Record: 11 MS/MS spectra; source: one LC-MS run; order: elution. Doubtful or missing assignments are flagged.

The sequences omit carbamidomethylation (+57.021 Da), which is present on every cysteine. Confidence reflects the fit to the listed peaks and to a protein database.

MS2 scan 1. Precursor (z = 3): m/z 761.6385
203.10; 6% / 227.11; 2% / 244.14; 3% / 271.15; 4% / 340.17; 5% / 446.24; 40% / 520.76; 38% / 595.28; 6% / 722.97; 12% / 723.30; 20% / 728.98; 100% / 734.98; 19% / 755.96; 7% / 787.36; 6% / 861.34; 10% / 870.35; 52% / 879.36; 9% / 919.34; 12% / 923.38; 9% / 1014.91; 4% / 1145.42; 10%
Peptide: RNS[Phospho]CNQCNEPRPEDSRPS
Probability correct: 0.90
PTMs: phosphorylation on S3
Molecular formula: C83H136N33O37PS2
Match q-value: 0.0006
Protein match: TATA-binding protein-associated factor 2N (TAF15, Q92804)
Position in protein: 373-390
Residues whose order the peaks leave open: R1-N2, C4-E9, P10-R11, P12-D14, S15-R16, P17-S18
Fragment annotation: 203.10 y2, 446.24 y4, 787.36 y7, 520.76 y9++, 923.38 y15++, 271.15 b2, 919.34 b14++, 1014.91 y17-H3PO4++, 340.17 b3-H3PO4, 1145.42 b9-H3PO4, 870.35 b14-H3PO4++, 728.98 parent-H3PO4+++, 755.96 parent-NH3+++, 244.14 internal SR, 595.28 internal PRPED

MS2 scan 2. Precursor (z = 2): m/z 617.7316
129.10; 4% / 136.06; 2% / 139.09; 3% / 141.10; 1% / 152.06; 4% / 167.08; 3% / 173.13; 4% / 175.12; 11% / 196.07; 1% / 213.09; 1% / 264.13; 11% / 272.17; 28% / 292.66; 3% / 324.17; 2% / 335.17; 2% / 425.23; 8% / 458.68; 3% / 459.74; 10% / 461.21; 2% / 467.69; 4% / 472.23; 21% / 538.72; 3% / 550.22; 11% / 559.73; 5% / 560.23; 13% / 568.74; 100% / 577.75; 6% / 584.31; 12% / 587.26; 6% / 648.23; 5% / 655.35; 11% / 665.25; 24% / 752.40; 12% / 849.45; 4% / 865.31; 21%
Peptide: RDYDDMS[Phospho]PR
Probability correct: 0.80
Next best: anything else - 0.20
Fragment annotation: 175.12 y1, 272.17 y2, 550.22 b4, 665.25 b5, 472.23 y4-H3PO4, 587.26 y5-H3PO4, 648.23 b5-NH3, 865.31 b7-H3PO4, 568.74 parent-H3PO4++

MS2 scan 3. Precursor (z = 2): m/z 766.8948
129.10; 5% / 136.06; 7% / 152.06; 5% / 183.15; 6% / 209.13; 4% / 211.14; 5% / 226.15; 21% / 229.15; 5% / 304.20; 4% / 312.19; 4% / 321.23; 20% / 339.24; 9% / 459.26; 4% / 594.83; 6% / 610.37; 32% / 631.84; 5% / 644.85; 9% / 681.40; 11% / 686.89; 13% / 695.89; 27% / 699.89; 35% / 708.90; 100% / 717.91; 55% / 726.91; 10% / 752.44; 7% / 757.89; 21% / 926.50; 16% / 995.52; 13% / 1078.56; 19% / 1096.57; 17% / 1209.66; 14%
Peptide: KPLTS[Phospho]SSAAPQRPI
Probability correct: 0.85
Next best: anything else - 0.15
PTMs: phosphorylation on S5
Molecular formula: C63H110N19O23P
Protein match: Microtubule-associated protein RP/EB family member 1 (MAPRE1, Q15691)
Position in protein: 151-164
Residues whose order the peaks leave open: K1-P2, T4-S5, P10-R12, P13-I14
Fragment annotation: 229.15 y2, 610.37 y5, 681.40 y6, 752.44 y7, 926.50 y9, 226.15 b2, 339.24 b3, 211.14 y2-H2O, 995.52 y10-H3PO4, 1096.57 y11-H3PO4, 1209.66 y12-H3PO4, 209.13 b2-NH3, 321.23 b3-H2O, 717.91 parent-H3PO4++, 757.89 parent-H2O++, 312.19 internal PLT

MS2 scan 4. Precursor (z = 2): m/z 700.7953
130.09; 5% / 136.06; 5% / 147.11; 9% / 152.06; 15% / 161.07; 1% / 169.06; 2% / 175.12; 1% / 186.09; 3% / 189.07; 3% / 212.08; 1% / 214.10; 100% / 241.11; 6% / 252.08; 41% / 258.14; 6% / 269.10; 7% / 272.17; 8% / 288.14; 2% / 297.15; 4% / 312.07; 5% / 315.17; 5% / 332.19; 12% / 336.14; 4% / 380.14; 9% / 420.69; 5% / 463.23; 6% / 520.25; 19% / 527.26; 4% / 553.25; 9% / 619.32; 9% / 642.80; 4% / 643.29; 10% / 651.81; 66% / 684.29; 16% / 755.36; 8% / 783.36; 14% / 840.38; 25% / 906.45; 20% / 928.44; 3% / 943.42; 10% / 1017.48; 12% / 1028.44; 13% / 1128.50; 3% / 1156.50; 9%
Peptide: none found

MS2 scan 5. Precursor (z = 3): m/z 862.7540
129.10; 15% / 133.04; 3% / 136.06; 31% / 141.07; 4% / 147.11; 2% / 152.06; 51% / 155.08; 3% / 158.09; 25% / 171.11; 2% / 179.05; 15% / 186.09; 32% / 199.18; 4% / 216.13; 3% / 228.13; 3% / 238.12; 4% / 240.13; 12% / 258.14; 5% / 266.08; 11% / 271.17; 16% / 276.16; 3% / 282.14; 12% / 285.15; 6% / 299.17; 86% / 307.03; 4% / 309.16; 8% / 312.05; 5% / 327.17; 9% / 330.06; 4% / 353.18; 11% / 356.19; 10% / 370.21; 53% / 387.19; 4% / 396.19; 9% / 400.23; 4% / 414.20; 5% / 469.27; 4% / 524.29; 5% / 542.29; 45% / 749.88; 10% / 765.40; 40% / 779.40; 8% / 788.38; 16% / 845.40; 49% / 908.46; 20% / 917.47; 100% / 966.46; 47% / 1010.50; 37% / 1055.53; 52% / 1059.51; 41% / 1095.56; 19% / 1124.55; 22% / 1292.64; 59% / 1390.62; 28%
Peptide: NALAVGEPGTASKPAS[Phospho]PIGGPTQEEK
Probability correct: 0.90
PTMs: phosphorylation on S16
Molecular formula: C107H177N30O42P
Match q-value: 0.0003
Protein match: E1A-binding protein p400 (EP400, Q96L91)
Position in protein: 1717-1742
Residues whose order the peaks leave open: N1-A2, G6-E7, P8-K13, P14-S16, P17-I18, G20-E24
Fragment annotation: 147.11 y1, 276.16 y2, 788.38 y7, 845.40 y8, 1055.53 y10, 1390.62 y13, 966.46 y19++, 186.09 b2, 299.17 b3, 370.21 b4, 469.27 b5, 129.10 y1-H2O, 258.14 y2-H2O, 387.19 y3-H2O, 414.20 y8-H2O++, 1124.55 y11-H3PO4, 1292.64 y13-H3PO4, 917.47 y19-H3PO4++, 1010.50 y21-H3PO4++, 1095.56 y23-H3PO4++, 282.14 b3-NH3, 353.18 b4-NH3, 158.09 a2, 271.17 a3, 155.08 internal PG, 171.11 internal AV, 216.13 internal SK, 228.13 internal AVG, 309.16 internal PTQ-H2O, 327.17 internal PTQ, 542.29 internal PGTASK

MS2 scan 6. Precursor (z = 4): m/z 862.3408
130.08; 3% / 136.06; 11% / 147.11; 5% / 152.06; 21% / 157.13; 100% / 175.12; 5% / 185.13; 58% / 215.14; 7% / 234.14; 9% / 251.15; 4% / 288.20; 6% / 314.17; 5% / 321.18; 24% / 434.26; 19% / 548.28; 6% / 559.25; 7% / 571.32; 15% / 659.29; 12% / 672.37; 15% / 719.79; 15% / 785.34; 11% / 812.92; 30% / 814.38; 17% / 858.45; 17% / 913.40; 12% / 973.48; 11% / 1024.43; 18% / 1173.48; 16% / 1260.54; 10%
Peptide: ALESEGRPEEQMES[Phospho]DNCSGGDDDWTHLSSK
Probability correct: 0.40
Next best: ALES[Phospho]EGRPEEQMESDNCSGGDDDWTHLSSK - 0.25; ALESEGRPEEQMESDNCS[Phospho]GGDDDWTHLSSK - 0.25
The doubt is over which residue is modified.
Protein match: Sequestosome-1 (SQSTM1, Q13501)
Position in protein: 315-344
Fragment annotation under the best match: 147.11 y1, 234.14 y2, 321.18 y3, 434.26 y4, 571.32 y5, 672.37 y6, 858.45 y7, 973.48 y8, 1260.54 y11, 659.29 y12++, 185.13 b2, 314.17 b3, 157.13 a2, 251.15 internal HL

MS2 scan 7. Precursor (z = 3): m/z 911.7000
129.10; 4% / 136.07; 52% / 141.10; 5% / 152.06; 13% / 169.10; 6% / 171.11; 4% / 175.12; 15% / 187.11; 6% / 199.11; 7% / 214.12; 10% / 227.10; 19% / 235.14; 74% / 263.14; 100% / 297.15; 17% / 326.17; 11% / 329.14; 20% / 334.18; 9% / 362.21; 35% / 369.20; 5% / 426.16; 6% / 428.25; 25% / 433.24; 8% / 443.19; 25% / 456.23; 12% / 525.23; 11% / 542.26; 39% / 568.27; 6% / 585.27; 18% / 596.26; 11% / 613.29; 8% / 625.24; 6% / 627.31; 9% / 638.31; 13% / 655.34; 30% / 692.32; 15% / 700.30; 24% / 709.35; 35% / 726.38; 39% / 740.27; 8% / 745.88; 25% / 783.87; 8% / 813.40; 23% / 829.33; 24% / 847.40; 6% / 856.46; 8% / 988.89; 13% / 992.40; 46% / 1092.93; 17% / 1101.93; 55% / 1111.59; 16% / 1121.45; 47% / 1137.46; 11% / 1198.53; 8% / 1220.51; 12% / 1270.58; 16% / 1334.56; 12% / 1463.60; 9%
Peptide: VYVAPEVDS[Phospho]DDENVEYEDESGHR
Probability correct: 0.99
PTMs: phosphorylation on S9
Molecular formula: C111H162N29O50P
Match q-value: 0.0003
Protein match: Golgi-associated PDZ and coiled-coil motif-containing protein (GOPC, Q9HD26)
Position in protein: 368-390
Residues whose order the peaks leave open: V1-Y2, P5-D11, G21-H22
Fragment annotation: 175.12 y1, 369.20 y3, 456.23 y4, 585.27 y5, 700.30 y6, 829.33 y7, 992.40 y8, 1121.45 y9, 1220.51 y10, 1334.56 y11, 1463.60 y12, 263.14 b2, 362.21 b3, 433.24 b4, 988.89 y17-H3PO4++, 1101.93 y19-H3PO4++, 1137.46 b10-H2O, 235.14 a2, 141.10 internal AP-CO, 169.10 internal AP, 171.11 internal VA, 199.11 internal PE-CO, 214.12 internal NV, 227.10 internal PE, 326.17 internal PEV, 334.18 internal YVA, 136.07 imm Y

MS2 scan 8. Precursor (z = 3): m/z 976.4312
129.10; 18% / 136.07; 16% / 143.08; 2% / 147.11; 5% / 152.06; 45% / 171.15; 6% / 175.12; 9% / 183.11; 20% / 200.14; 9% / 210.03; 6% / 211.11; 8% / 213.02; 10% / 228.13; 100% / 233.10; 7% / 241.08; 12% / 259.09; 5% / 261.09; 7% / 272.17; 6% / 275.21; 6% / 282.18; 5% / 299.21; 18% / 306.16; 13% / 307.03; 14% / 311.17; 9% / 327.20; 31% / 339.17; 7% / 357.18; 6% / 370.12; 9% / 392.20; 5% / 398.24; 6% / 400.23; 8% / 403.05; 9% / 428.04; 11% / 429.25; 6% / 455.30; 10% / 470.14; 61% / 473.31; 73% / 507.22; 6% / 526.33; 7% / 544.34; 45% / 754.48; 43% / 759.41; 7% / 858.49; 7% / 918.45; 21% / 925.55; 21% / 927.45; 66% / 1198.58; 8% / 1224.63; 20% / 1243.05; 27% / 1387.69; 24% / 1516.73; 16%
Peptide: AGVVQEEEEDNLEYDS[Phospho]DGNPIAPTKK
Probability correct: 0.90
PTMs: phosphorylation on S16
Molecular formula: C120H188N31O52P
Protein match: ATP-dependent RNA helicase DDX42 (DDX42, Q86XP3)
Position in protein: 170-195
Residues whose order the peaks leave open: A1-V3, Q5-D17, G18-N19, P20-I21, P23-T24
Fragment annotation: 147.11 y1, 275.21 y2, 473.31 y4, 544.34 y5, 754.48 y7, 925.55 y9, 228.13 b3, 327.20 b4, 129.10 y1-H2O, 455.30 y4-H2O, 526.33 y5-H2O, 1224.63 y12-H3PO4, 1387.69 y13-H3PO4, 1516.73 y14-H3PO4, 200.14 a3, 299.21 a4, 241.08 internal EE-H2O, 259.09 internal EE, 282.18 internal PIA, 339.17 internal VQE-H2O, 357.18 internal VQE, 398.24 internal APTK

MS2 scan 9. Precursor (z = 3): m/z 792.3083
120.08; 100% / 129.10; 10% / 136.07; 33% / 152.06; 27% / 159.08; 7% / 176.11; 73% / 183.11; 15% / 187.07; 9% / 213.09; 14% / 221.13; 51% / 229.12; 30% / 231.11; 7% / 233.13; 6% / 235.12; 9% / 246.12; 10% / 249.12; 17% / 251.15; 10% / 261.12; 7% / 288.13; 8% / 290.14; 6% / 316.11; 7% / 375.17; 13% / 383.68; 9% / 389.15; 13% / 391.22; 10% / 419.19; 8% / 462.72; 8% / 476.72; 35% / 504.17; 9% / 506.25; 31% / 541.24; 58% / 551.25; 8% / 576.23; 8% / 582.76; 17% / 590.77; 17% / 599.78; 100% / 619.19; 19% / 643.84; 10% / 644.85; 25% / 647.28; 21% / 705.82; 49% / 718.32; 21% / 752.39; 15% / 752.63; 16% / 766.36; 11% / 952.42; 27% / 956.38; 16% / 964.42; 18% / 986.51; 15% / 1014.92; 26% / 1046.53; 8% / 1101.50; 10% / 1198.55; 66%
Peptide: FTGS[Phospho]FDDDPDPHRDPYGEEV
Probability correct: 0.90
PTMs: phosphorylation on S4
Molecular formula: C100H136N25O41P
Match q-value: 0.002
Protein match: Protein transport protein Sec16A (SEC16A, O15027)
Position in protein: 1324-1343
Residues whose order the peaks leave open: F1-T2, G3-D8, P9-D10, H12-V20
Fragment annotation: 1101.50 y9, 551.25 y9++, 1198.55 y10, 599.78 y10++, 705.82 y12++, 249.12 b2, 229.12 y2-H2O, 590.77 y10-H2O++, 1014.92 y18-H3PO4++, 231.11 b2-H2O, 288.13 b3-H2O, 375.17 b4-H3PO4, 221.13 a2, 187.07 internal GE, 213.09 internal DP, 233.13 internal PY-CO, 235.12 internal PH, 261.12 internal PY, 316.11 internal GEE, 391.22 internal PHR, 506.25 internal DPHR, 576.23 internal PYGEE, 718.32 internal PDPHRD, 766.36 internal PHRDPY, 120.08 imm F

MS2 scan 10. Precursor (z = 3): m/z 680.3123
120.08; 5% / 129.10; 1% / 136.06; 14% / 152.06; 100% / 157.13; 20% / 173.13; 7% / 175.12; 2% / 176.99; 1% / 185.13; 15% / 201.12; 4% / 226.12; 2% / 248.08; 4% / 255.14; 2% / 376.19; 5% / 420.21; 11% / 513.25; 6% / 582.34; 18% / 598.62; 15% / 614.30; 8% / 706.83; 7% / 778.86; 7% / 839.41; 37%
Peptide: ALLSSGFS[Phospho]LEDPQTHSNR
Probability correct: 0.70
Next best: ALLSS[Phospho]GFSLEDPQTHSNR - 0.15; anything else - 0.15
The doubt is over which residue is modified.
Protein match: Heat shock protein HSP 90-beta (HSP90AB1, P08238)
Position in protein: 662-679
Fragment annotation under the best match: 175.12 y1, 376.19 y3, 513.25 y4, 614.30 y5, 839.41 y7, 420.21 y7++, 185.13 b2, 706.83 y12-H3PO4++, 778.86 y14-H3PO4++, 157.13 a2, 173.13 internal LS-CO, 201.12 internal LS, 226.12 internal PQ, 120.08 imm F

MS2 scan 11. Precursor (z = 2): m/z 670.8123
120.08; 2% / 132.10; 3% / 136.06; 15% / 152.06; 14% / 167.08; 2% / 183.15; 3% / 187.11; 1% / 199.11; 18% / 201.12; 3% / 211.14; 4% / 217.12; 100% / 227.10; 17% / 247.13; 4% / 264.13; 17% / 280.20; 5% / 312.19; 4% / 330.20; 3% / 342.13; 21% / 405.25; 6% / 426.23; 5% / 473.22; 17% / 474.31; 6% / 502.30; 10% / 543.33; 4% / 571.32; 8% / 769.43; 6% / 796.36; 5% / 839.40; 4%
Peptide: TPLSQSMS[Phospho]VLPT
Probability correct: 0.10
Next best: TPLSQS[Phospho]MSVLPT - 0.10; T[Phospho]PLSQSMSVLPT - 0.10; TPLS[Phospho]QSMSVLPT - 0.10; anything else - 0.60
The doubt is over which residue is modified.
Fragment annotation under the best match: 217.12 y2, 330.20 y3, 199.11 b2, 312.19 b3, 183.15 internal PL-CO, 201.12 internal LS, 211.14 internal PL, 426.23 internal PLSQ

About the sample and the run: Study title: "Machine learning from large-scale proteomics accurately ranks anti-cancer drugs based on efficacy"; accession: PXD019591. This sample is of Homo sapiens origin. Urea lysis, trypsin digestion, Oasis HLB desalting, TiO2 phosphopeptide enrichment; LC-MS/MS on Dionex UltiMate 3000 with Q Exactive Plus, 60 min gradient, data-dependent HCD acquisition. Sample details: material: cancer cell line. The peptides come from proteins digested with trypsin. Mass spectrometer used: Q Exactive Plus.